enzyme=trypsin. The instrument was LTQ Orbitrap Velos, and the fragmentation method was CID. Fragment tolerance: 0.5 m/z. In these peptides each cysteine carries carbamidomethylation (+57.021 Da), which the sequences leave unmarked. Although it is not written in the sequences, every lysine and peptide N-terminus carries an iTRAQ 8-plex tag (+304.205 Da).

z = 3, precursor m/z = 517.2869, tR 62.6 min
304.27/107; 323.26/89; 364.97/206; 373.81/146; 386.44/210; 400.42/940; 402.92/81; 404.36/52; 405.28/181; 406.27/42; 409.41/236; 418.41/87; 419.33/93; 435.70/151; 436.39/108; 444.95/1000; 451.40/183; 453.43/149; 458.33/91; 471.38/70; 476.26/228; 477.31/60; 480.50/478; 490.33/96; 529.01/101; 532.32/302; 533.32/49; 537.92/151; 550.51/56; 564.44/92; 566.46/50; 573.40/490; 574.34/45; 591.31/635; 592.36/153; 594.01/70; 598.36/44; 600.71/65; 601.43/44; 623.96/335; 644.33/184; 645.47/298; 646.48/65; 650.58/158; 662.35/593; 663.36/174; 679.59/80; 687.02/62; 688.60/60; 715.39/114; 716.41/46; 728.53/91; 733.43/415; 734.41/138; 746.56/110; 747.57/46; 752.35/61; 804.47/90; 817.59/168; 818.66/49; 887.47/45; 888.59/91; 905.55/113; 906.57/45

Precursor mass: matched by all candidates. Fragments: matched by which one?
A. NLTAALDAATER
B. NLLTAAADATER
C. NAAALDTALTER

NLLTAAADATER (B).

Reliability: 0.99
Fragment assignments: 444.95 = b6 2+, 591.31 = y5, 662.35 = y6, 573.40 = b9 2+, 480.50 = b7 2+, 733.43 = y7, 623.96 = b10 2+, 532.32 = b2, 645.47 = b3, 476.26 = y4, 405.28 = y3, 663.36 = y6 isotope, 817.59 = b5, 592.36 = y5 isotope, 537.92 = b8 2+, 453.43 = y9 2+, 734.41 = y7 isotope, 715.39 = y7-H2O, 905.55 = y9, 746.56 = b4, 304.27 = y2, 529.01 = b8-H2O 2+, 419.33 = b1, 564.44 = b9-H2O 2+, 888.59 = b6, 728.53 = b4-H2O, 804.47 = y8, 402.92 = y8 2+, 679.59 = b11-H2O 2+, 471.38 = b7-H2O 2+, 646.48 = b3 isotope, 688.60 = b11 2+, 477.31 = y4 isotope, 566.46 = y11 2+, 818.66 = b5 isotope, 533.32 = b2 isotope, 716.41 = y7-H2O isotope, 747.57 = b4 isotope, 887.47 = y9-H2O, 906.57 = y9 isotope, 406.27 = y3 isotope